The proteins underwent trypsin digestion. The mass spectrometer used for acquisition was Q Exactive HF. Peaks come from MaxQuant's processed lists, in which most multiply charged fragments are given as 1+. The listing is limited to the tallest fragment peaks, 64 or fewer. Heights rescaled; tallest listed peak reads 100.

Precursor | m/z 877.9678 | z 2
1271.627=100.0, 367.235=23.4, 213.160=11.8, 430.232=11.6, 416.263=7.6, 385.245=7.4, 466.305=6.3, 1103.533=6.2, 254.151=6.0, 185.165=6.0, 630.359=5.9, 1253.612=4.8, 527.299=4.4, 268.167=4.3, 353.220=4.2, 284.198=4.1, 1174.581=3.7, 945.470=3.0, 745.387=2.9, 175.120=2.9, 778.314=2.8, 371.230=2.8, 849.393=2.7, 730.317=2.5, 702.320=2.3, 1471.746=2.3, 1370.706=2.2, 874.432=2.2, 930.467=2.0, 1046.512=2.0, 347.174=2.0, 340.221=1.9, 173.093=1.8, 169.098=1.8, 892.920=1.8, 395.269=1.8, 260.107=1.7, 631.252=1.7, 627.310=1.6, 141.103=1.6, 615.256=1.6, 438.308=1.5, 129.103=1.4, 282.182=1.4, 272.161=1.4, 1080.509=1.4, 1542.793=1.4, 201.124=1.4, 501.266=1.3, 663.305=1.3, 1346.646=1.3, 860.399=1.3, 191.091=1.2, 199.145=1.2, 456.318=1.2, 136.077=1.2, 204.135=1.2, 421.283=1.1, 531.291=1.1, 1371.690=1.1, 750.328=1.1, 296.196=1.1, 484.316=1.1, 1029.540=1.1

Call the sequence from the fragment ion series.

The precursor appears at m/z 877.9678 with charge 2+; its neutral mass is 1753.921 Da.

From a start of water plus a proton (19.018), the y ions read from the C-terminal end:
y1 175.120: +156.102 = R
y ion 416.263: +241.143 = a mass that would fit L/I + Q
y ion 531.291: +115.028 = D
y ion 630.359: +99.068 = V
y ion 745.387: +115.028 = D
y ion 874.432: +129.045 = E
y ion 945.470: +71.038 = A
y ion 1046.512: +101.042 = T
y ion 1103.533: +57.021 = G
y ion 1174.581: +71.048 = A
y ion 1271.627: +97.046 = P
y ion 1370.706: +99.079 = V
y ion 1471.746: +101.040 = T
y ion 1542.793: +71.047 = A
Spacing between the final y ion and MH+: 212.14 = a mass that would fit L/I + V

b series (read from the N-terminus; start 1.007, a proton):
b2 213.160: +212.153 = a mass that would fit L/I + V
b3 284.198: +71.038 = A
b4 385.245: +101.047 = T
b5 484.316: +99.071 = V

Reading, N- to C-terminus: <gap 212.153>ATVPAGTAEDVD<gap 241.143>R (unresolved stretches are given as masses).

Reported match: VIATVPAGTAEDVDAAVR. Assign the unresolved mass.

- VI: calculated 212.152, observed 212.153
- AAV: calculated 241.143, observed 241.143
Calculated mass 1753.921 Da; observed 1753.921 Da.

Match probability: 0.99
Identified fragments: y1 at 175.120; y4 at 416.263; y5 at 531.291; y6 at 630.359; y7 at 745.387; y8 at 874.432; y9 at 945.470; y10 at 1046.512; y11 at 1103.533; y12 at 1174.581; y13 at 1271.627; y14 at 1370.706; y15 at 1471.746; y16 at 1542.793; b2 at 213.160; b3 at 284.198; b4 at 385.245; b5 at 484.316; y13-H2O at 1253.612; y13-H2O++ at 627.310; b4-H2O at 367.235; b5-H2O at 466.305; a2 at 185.165; a5 at 456.318; internal PA-CO at 141.103; internal PA at 169.098; internal AT at 173.093; internal TV at 201.124; internal ATV-H2O at 254.151; internal VPA at 268.167; internal ATV at 272.161